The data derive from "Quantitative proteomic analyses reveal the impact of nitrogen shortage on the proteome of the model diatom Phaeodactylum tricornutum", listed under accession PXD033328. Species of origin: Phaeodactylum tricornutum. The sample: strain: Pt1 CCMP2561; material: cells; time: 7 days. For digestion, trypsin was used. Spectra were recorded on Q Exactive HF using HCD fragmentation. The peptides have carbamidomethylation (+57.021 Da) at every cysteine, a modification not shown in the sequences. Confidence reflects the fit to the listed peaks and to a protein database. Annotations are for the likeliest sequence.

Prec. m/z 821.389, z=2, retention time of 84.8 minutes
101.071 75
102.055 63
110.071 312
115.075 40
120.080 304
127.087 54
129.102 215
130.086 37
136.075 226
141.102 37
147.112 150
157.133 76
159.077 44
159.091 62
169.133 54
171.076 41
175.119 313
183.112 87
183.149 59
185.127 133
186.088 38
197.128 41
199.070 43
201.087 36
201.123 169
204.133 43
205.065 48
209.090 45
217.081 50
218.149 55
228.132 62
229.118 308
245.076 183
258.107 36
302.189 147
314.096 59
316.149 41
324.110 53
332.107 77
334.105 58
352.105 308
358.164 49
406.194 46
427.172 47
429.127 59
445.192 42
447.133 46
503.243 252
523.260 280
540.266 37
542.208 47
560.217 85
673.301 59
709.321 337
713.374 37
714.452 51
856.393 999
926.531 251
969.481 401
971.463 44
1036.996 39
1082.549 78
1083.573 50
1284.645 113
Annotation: 175.12 y1 +R | 523.26 y5 | 709.32 y7 +GE | 856.39 y8 +F | 969.48 y9 +I | 1082.55 y10 +L | 229.12 b2 +LD | 358.16 b3 +E | 445.19 b4 +S | 560.22 b5 +D | 673.30 b6 +L | 542.21 b5-H2O | 201.12 a2 | 199.07 internal ES-H2O | 217.08 internal ES | 245.08 internal DE | 314.10 internal DES-H2O | 316.15 internal SDL | 332.11 internal DES | 447.13 internal DESD | 102.06 immonium E | 120.08 immonium F
Top candidate: LDESDLIFGEGSGFR
P(correct): 0.99
Modified residues: none | Formula: C72H108N18O26 | Calculated monoisotopic mass: 1640.7682 Da | Cleavages seen: 9 of 14 | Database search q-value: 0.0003 | Protein's organism: Phaeodactylum tricornutum | Stretches of unproven order: L1-D2, G9-E10, G11-F14